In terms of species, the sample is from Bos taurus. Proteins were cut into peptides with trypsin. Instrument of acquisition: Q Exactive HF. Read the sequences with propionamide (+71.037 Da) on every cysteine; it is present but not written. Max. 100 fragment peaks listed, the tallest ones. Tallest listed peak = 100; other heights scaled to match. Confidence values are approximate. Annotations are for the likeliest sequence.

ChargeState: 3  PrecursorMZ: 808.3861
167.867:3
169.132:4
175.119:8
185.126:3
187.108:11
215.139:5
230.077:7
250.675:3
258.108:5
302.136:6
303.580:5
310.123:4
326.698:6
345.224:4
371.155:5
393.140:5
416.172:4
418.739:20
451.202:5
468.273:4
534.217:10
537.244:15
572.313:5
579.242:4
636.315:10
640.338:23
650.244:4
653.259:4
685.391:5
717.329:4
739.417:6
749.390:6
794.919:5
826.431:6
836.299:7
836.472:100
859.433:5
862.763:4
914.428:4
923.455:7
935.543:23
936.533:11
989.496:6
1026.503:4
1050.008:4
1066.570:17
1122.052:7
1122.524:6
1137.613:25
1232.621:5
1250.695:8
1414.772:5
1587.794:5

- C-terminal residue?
  Arginine (R).

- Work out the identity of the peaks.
  175.119 [y1] | 345.224 [y3] | 326.698 [y6^2+] | 739.417 [y7] | 836.472 [y8] | 418.739 [y8^2+] | 935.543 [y9] | 468.273 [y9^2+] | 1066.570 [y10] | 1137.613 [y11] | 1250.695 [y12] | 1587.794 [y14] | 187.108 [b2] | 302.136 [b3] | 416.172 [b4] | 579.242 [b5] | 185.126 [int. LA] | 230.077 [int. DN] | 258.108 [int. QE] | 393.140 [int. DNY] | 451.202 [int. CYL]

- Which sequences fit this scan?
  SVDNYQECYLAMVPSHAVVAR, probability 99%

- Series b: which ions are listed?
  b2, b3, b4 and b5.

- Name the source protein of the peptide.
  Serotransferrin (TF, A0AAA9U1B9), residues 270 to 290.

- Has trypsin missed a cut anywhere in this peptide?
  Missed sites: 0.